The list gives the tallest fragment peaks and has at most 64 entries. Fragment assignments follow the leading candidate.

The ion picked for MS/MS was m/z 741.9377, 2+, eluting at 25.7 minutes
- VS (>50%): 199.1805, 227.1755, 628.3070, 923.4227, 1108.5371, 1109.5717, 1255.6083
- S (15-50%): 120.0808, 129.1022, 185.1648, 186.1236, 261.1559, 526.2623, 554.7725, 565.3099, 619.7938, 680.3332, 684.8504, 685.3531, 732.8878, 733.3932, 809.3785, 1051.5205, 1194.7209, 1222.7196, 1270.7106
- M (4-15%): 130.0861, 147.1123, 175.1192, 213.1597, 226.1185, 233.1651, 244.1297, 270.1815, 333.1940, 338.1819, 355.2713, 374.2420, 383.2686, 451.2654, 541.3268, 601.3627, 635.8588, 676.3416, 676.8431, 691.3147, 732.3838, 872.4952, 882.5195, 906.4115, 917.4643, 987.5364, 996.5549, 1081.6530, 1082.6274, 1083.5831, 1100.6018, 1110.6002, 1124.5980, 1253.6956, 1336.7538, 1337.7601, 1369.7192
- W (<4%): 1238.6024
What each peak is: y1 +K at 147.1123, y2 +N at 261.1559, y3 +I at 374.2420, y6 +GGI at 601.3627, y8 +RD at 872.4952, y9 +D at 987.5364, y10 +I at 1100.6018, y12 +GI at 1270.7106, y12^2 at 635.8588, b2 +IV at 213.1597, b3 +G at 270.1815, b4 +I at 383.2686, b8 at 882.5195, b10 +GG at 996.5549, b12 +II at 1222.7196, b13 +N at 1336.7538, y1-18 at 129.1022, y1-17 at 130.0861, y2-17 at 244.1297, y10-17 at 1083.5831, y12-17 at 1253.6956, a2 at 185.1648, a4 at 355.2713, a12 at 1194.7209, b13 M+1 at 1337.7601
Plausible peptides:
- IVGIIDRDGGIINK (99%)
PTMs: none; Chemical formula: C65H115N19O20; Precursor error: +2.9 ppm; Backbone bonds with an ion: 10 of 13; Protein: Glu/Leu/Phe/Val dehydrogenase (Celly_2037, F0RDU8)

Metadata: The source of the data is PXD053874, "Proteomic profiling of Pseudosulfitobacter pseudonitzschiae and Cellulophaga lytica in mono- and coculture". Organisms in this study: Cellulophaga lytica and Pseudosulfitobacter pseudonitzschiae. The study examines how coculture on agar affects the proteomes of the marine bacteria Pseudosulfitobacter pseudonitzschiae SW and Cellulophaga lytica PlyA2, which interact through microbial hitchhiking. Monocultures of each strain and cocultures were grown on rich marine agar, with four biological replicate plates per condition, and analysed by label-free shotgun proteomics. Sample details: material: cells from agar colonies; medium: RMAR agar (1.2% agar). The digestion used trypsin. How were the spectra acquired? On Orbitrap Exploris 480, using HCD.